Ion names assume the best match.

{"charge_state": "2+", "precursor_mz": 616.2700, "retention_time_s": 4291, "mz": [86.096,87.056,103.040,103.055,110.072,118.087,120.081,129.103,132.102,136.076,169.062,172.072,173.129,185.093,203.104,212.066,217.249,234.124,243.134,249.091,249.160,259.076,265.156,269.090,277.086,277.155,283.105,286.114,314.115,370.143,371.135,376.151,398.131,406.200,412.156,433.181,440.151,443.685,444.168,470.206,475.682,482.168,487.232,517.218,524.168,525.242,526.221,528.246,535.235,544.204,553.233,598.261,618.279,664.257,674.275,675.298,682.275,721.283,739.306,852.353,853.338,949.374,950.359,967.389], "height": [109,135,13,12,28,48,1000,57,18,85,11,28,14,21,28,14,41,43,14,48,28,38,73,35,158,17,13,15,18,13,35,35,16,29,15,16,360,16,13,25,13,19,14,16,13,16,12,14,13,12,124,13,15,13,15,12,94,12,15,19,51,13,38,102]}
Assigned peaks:
mz,ion
86.096,L/I immonium
87.056,N immonium
118.087,y1
120.081,F immonium
136.076,Y immonium
172.072,int. GN
243.134,int. LE
249.091,a2
249.160,int. YL-CO
259.076,b2-H2O
265.156,y2
277.086,b2
277.155,int. YL
286.114,int. GNN
376.151,b3-CH4SO
406.200,int. EYL
412.156,a3
433.181,int. GNNF
440.151,b3
525.242,a4
553.233,b4
618.279,b5-CH4SO
664.257,b5-H2O
675.298,b6-CH4SO
682.275,b5
721.283,b6-H2O
739.306,b6
853.338,b7
949.374,b8-H2O
950.359,b8-NH3
967.389,b8
Top hit: M[Oxidation]EYLEGNNFV (99%)
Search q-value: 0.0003 | Taxon: Homo sapiens | Measured neutral mass: 1230.525 Da | Stretches of unproven order: M1-E2

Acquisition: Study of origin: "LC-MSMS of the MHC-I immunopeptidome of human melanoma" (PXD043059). Species of origin: Homo sapiens. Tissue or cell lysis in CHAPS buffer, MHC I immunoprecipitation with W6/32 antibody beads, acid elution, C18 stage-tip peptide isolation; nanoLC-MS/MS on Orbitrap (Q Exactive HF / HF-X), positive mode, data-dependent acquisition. The sample: extract: MHC class I immunoprecipitated peptides. Proteolytic digestion was not part of the sample preparation.